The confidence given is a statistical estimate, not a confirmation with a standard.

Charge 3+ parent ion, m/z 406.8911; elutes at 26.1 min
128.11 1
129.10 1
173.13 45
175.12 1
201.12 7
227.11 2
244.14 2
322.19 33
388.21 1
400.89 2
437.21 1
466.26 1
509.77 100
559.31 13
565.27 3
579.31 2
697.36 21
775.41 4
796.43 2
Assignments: a2 at 173.13; y1 at 175.12; b2 at 201.12; int SR at 244.14; y2 at 322.19; y7^2 at 388.21; parent-H2O^3 at 400.89; y3 at 437.21; y8^2 at 466.26; y9^2 at 509.77; y10^2 at 559.31; y5 at 565.27; y7 at 775.41
First choice: TVSRPLGADFR
ID confidence: almost certain
Could also be: nothing close
Formula: C53H87N17O16; Monoisotopic mass: 1217.6517 Da; Mass error: -0.2 ppm; Explained intensity: 88%; Bonds covered: 8 of 10

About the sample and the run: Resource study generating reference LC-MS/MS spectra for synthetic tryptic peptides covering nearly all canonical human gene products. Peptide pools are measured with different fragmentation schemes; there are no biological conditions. Sample details: run type: standard. Fragmentation was carried out by HCD. The sample consists of synthetic peptides.